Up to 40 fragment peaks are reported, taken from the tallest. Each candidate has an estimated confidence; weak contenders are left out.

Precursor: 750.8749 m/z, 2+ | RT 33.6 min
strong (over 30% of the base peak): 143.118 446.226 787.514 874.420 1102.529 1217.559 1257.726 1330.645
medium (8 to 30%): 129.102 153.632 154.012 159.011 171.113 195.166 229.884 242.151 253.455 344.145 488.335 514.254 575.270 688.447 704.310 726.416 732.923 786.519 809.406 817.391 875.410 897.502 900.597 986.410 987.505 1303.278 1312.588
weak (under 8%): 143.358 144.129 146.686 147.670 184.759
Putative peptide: AVIDDLGLEEPSKD, very high
Modifications: none | Elemental formula: C64H105N15O26 | Monoisotopic mass: 1499.7355 Da | Precursor error: -0.2 ppm | Share of listed intensity explained: 56% | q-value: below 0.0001 | From protein: ABC1 atypical kinase-like domain-containing protein (ubiB1, A0A0D8FSK2) | Protein positions: 401-414 | Measured neutral mass: 1499.735 Da | Termini: one end was not made by the enzyme | Order taken from the database: A1-V2, P11-D14
Fragment assignments: 874.420 (y(8)); 1217.559 (y(11)); 1330.645 (y(12)); 446.226 (y(4)); 1102.529 (y(10)); 143.118 (a(2)); 987.505 (y(9)); 171.113 (b(2)); 817.391 (y(7)); 575.270 (y(5)); 344.145 (internal IDD); 704.310 (y(6)); 514.254 (b(5))

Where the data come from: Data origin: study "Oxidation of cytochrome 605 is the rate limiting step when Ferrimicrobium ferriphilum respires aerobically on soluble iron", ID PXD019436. Organism: Ferrimicrobium acidiphilum DSM 19497. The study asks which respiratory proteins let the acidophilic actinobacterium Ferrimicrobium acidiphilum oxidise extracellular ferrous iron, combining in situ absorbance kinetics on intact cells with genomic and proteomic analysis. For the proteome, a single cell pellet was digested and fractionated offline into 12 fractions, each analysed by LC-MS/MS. Conditions of this sample: strain: DSM 19497; material: cells. For digestion, trypsin was used. Instrument: Orbitrap Fusion; fragmentation: HCD.